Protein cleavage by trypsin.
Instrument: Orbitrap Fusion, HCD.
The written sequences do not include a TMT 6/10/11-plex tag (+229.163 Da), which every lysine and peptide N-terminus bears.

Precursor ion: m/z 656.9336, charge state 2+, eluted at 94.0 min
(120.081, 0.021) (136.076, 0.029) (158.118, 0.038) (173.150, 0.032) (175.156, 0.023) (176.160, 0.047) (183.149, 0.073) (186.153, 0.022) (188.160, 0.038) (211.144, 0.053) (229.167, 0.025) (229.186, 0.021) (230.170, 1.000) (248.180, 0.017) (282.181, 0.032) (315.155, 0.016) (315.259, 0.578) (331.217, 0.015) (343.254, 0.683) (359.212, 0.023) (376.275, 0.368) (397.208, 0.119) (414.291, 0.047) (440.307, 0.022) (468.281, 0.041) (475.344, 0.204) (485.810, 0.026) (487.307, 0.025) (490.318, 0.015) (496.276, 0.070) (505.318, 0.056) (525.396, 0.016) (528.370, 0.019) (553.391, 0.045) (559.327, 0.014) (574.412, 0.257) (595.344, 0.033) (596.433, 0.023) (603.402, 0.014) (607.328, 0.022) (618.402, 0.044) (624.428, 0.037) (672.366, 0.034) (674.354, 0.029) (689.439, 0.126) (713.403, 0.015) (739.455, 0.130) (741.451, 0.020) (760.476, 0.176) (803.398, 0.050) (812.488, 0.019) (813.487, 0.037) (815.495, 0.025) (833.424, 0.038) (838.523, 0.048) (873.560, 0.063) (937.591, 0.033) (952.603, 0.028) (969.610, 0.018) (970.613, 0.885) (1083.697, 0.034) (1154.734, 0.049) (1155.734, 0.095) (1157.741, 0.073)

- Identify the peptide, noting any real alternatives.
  {"IPLADVVK": "almost certain"}

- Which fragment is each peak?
  183.149 (int(PL-CO)); 211.144 (int(PL)); 230.170 (intact tag); 282.181 (int(PLA)); 315.259 (a1); 343.254 (b1); 376.275 (y1); 397.208 (int(PLAD)); 440.307 (b2); 475.344 (y2); 485.810 (y7^2+); 496.276 (int(PLADV)); 525.396 (a3); 553.391 (b3); 574.412 (y3); 595.344 (int(PLADVV)); 596.433 (a4); 624.428 (b4); 689.439 (y4); 739.455 (b5); 760.476 (y5); 838.523 (b6); 873.560 (y6); 937.591 (b7); 952.603 (y7-H2O); 970.613 (y7)
Likely co-fragmented peptide: ESLDELEGM[Oxidation]VLEK [z=3] - 505.318 (y2); 559.327 (b3); 618.402 (y3); 674.354 (b4); 803.398 (b5)